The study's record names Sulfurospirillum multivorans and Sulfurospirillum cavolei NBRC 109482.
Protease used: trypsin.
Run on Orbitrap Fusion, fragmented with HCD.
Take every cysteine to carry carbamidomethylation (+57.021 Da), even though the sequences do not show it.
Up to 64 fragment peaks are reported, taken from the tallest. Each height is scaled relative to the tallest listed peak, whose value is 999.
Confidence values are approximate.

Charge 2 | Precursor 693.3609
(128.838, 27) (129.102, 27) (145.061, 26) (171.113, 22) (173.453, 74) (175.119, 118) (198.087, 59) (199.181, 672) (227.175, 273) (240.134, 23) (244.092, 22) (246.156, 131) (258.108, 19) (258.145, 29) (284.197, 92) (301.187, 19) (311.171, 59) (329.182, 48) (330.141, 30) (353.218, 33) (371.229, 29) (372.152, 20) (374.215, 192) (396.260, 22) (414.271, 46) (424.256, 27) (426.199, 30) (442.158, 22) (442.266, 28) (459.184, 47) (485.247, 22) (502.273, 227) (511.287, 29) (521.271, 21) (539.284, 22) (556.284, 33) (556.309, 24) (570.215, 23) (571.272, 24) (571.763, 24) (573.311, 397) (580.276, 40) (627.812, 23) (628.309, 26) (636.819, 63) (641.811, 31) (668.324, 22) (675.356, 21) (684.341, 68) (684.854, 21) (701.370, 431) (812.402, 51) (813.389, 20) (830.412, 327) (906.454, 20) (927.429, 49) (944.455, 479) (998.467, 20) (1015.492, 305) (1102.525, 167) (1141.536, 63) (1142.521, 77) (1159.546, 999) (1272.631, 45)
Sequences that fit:
1. LLGSANEQAQQAR - 99%
Molecular formula: C56H96N20O21
Error: +1.0 ppm
Share of listed intensity explained: 91%
Backbone bonds with an ion: 12 of 12
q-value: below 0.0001
From protein: nitrite reductase (cytochrome; ammonia-forming) (nrfA, A0AA86AM55)
Measured neutral mass: 1384.707 Da
Order taken from the database: none
Interpreted peaks:
175.119: y1
246.156: y2
374.215: y3
502.273: y4
573.311: y5
701.370: y6
830.412: y7
944.455: y8
1015.492: y9
1102.525: y10
1159.546: y11
580.276: y11 2+
1272.631: y12
636.819: y12 2+
227.175: b2
284.197: b3
371.229: b4
442.266: b5
556.309: b6
485.247: y4-NH3
556.284: y5-NH3
812.402: y7-H2O
813.389: y7-NH3
927.429: y8-NH3
998.467: y9-NH3
1141.536: y11-H2O
1142.521: y11-NH3
571.272: y11-H2O 2+
571.763: y11-NH3 2+
627.812: y12-H2O 2+
628.309: y12-NH3 2+
353.218: b4-H2O
424.256: b5-H2O
539.284: b6-NH3
668.324: b7-NH3
199.181: a2
414.271: a5
684.854: prec-NH3 2+
145.061: int GS
171.113: int LG
240.134: int LGS-H2O
244.092: int NE
258.108: int EQ
258.145: int LGS
329.182: int LGSA
330.141: int GSAN
372.152: int NEQ